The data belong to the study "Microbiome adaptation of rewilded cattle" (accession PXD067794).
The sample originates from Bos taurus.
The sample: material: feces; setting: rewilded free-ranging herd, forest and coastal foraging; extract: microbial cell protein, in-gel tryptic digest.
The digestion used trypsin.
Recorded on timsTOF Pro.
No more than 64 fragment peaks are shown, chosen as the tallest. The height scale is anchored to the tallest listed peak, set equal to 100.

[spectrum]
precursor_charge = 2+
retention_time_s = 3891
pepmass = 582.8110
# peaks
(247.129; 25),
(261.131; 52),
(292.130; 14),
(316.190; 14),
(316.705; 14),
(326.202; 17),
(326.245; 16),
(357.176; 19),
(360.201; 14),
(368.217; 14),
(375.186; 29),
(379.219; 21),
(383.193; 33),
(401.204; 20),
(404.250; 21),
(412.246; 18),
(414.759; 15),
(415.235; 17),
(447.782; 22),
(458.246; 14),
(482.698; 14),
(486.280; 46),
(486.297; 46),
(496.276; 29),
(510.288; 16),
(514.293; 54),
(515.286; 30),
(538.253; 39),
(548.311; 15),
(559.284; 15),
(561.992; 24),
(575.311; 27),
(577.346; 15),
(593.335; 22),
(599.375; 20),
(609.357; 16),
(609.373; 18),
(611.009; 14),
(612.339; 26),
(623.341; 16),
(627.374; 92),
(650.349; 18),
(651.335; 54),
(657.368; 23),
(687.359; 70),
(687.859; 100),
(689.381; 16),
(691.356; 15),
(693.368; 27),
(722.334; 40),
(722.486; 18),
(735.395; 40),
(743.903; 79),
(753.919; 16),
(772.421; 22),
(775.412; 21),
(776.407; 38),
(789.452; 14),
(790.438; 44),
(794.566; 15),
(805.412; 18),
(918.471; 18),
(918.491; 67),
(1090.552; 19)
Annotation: {"247.129": "y(2) +VE", "375.186": "y(3) +Q", "538.253": "y(4) +Y", "651.335": "y(5) +L", "401.204": "b(4)", "514.293": "b(5) +I", "627.374": "b(6) +L", "790.438": "b(7) +Y", "918.491": "b(8) +Q", "357.176": "y(3)-H2O", "383.193": "b(4)-H2O", "496.276": "b(5)-H2O", "609.357": "b(6)-H2O", "772.421": "b(7)-H2O", "316.190": "a(3)", "486.297": "a(5)", "599.375": "a(6)"}
Best hit: TLEGILYQVE 0.99
Calculated monoisotopic mass: 1163.6074 Da
Precursor mass error: +0.0 ppm
Share of listed intensity explained: 35%
Cleavages seen: 5 of 9
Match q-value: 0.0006
Protein's organism: Bos taurus
Measured neutral mass: 1163.607 Da
Stretches of unproven order: T1-G4, V9-E10